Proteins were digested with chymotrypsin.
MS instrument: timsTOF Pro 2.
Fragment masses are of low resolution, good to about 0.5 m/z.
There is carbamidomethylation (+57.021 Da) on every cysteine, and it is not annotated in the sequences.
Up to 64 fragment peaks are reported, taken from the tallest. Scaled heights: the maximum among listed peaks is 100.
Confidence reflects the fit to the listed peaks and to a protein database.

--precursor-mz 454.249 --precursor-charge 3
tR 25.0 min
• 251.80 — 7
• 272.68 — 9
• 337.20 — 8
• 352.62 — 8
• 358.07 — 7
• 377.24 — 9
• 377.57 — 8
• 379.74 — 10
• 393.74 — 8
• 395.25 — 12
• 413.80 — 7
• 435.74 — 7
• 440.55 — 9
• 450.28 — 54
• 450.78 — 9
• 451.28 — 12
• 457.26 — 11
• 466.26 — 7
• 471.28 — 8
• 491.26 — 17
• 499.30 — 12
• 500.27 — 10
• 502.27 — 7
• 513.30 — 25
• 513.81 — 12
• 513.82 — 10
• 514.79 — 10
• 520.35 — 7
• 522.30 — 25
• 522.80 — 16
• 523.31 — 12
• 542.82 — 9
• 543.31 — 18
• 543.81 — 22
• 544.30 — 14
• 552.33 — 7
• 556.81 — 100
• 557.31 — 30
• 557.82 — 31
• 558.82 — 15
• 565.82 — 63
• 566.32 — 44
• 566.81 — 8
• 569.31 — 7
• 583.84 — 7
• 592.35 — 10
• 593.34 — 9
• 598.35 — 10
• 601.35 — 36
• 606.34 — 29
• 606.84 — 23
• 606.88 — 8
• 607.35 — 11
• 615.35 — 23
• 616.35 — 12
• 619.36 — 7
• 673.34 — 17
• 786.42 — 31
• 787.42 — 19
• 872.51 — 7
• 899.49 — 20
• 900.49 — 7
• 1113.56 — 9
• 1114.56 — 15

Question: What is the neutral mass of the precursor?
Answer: It comes to 1359.725 Da, via (m/z − 1.00728) × 3.

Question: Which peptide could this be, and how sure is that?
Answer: KRGSDELLSGSVL
Confidence: 99%

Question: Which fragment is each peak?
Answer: b5^2 = 272.68, b6^2 = 337.20, b7^2 = 393.74, b8^2 = 450.28, b10-H2O^2 = 513.30, b10^2 = 522.30, b11-H2O^2 = 556.81, b11^2 = 565.82, b12-H2O^2 = 606.34, b12^2 = 615.35, b6 = 673.34, b7 = 786.42, b7 13C = 787.42, b8 = 899.49, b8 13C = 900.49

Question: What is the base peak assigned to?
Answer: m/z 556.81 is b11-H2O^2: the first 11 residues (KRGSDELLSGS), charge 2+ after loss of water.

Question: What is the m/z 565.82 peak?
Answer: The annotation at m/z 565.82 is b11^2, which stands for the first 11 residues (KRGSDELLSGS), charge 2+.

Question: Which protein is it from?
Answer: Polypyrimidine tract-binding protein 2 (PTBP2, Q9UKA9), residues 13 to 25.

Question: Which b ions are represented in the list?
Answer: b5, b6, b7, b8, b10, b11 and b12.